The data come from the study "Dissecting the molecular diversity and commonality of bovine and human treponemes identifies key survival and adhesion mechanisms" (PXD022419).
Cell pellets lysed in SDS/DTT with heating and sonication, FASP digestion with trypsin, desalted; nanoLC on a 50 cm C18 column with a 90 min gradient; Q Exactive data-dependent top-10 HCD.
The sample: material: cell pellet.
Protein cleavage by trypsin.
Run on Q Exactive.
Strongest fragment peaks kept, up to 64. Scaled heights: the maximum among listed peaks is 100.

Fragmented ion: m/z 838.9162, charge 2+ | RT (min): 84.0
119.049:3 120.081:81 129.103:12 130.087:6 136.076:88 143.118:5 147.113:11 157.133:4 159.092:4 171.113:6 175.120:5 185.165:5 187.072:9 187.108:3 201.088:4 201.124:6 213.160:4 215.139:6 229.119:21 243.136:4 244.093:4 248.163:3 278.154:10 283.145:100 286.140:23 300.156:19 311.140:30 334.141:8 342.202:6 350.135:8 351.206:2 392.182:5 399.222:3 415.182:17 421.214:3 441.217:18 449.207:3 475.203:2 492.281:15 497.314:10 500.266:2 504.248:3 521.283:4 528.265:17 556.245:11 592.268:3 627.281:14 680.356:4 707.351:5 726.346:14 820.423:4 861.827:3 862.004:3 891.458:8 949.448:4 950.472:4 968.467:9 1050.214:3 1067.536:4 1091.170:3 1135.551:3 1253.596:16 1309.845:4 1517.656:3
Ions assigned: 147.113 [y1 +K], 278.154 [y2 +M], 441.217 [y3 +Y], 556.245 [y4 +D], 627.281 [y5 +A], 726.346 [y6 +V], 968.467 [y8 +EI], 1067.536 [y9 +V], 1253.596 [y11 +DA], 311.140 [b2 +FY], 129.103 [y1-H2O], 130.087 [y1-NH3], 950.472 [y8-H2O], 592.268 [b5-H2O], 283.145 [a2], 143.118 [internal AV-CO], 171.113 [internal AV], 185.165 [internal IV-CO], 187.072 [internal DA], 201.124 [internal ID-CO], 213.160 [internal IV], 215.139 [internal EI-CO], 229.119 [internal ID], 243.136 [internal EI], 286.140 [internal DAV], 300.156 [internal IDA], 342.202 [internal VEI], 350.135 [internal ADY], 392.182 [internal YID], 399.222 [internal IDAV], 415.182 [internal DAVE], 449.207 [internal VADY], 120.081 [immonium F], 136.076 [immonium Y]
Possible peptides:
  FYIDAVEIVADYMK	confident, 99%
Formula: C79H117N15O23S
Precursor error: +0.7 ppm
Intensity explained: 80%
Bonds covered: 10 of 13
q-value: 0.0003
Observed mass: 1675.818 Da
Residues whose order the peaks leave open: F1-Y2, D4-A5, E7-I8